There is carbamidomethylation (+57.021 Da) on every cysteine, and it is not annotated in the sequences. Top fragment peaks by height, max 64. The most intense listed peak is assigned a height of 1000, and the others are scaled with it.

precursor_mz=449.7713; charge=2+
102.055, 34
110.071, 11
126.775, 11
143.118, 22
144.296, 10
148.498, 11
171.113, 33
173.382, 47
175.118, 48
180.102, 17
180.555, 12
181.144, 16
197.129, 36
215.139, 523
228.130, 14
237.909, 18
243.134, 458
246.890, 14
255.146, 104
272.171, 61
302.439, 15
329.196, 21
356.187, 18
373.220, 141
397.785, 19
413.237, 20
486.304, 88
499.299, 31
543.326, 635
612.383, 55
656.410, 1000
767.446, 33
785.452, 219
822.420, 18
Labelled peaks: 175.12 is y1 +R, 272.17 is y2 +P, 373.22 is y3 +T, 486.30 is y4 +I, 543.33 is y5 +G, 656.41 is y6 +L, 785.45 is y7 +E, 243.13 is b2 +LE, 413.24 is b4 +LG, 255.15 is y2-17, 767.45 is y7-18, 215.14 is a2, 143.12 is int LG-28, 171.11 is int LG, 102.06 is imm E
Ranked matches:
- LELGITPR	0.99
Molecular formula: C40H71N11O12 | Precursor error: -0.4 ppm | Intensity explained: 90% | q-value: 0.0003 | Species: Ferrimicrobium acidiphilum | Stretches of unproven order: none

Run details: The biological material was derived from Ferrimicrobium acidiphilum DSM 19497. Experimental condition: strain: DSM 19497; material: cells. Digestion of the proteins employed trypsin. Fragment spectra were generated by HCD and measured on Orbitrap Fusion.